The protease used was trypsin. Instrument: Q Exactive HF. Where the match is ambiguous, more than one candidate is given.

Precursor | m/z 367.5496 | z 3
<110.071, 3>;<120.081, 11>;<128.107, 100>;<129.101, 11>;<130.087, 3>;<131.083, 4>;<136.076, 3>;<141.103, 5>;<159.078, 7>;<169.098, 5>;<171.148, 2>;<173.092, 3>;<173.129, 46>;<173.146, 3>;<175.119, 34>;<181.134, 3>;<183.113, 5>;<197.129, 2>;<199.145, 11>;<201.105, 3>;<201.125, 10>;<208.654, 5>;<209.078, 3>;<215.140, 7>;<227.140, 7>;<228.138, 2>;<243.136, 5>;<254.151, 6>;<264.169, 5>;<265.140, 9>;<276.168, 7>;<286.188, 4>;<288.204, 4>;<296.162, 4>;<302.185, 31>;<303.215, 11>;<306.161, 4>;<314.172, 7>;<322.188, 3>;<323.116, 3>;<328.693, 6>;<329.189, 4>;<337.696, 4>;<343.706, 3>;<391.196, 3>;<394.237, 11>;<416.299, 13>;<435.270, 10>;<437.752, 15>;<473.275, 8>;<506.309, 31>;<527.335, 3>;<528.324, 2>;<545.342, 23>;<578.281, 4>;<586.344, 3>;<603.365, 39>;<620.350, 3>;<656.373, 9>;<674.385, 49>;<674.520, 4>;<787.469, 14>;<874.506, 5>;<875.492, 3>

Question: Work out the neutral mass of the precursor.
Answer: 1099.627 Da, which is the difference m/z − 1.00728 multiplied by 3.

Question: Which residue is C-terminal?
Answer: That is arginine (R).

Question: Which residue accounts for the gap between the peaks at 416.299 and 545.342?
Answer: The separation is 129.043, consistent with glutamate (E) at residue mass 129.043.

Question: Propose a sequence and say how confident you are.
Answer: LEALEEKIR (high)

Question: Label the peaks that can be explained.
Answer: 175.119: y1, 208.654: y3^2+, 215.140: a2, 243.136: b2, 264.169: y4-H2O^2+, 288.204: y2, 296.162: b3-H2O, 314.172: b3, 328.693: y5-H2O^2+, 337.696: y5^2+, 394.237: y6^2+, 416.299: y3, 527.335: y4-H2O, 545.342: y4, 656.373: y5-H2O, 674.385: y5, 787.469: y6

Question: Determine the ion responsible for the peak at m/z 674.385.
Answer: The annotation at m/z 674.385 is y5, which stands for the last 5 residues (EEKIR), charge 1+.

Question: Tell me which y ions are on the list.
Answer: y1, y2, y3, y4, y5 and y6.

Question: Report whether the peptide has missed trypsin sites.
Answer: The missed-cleavage count is 1, with no cut after K7.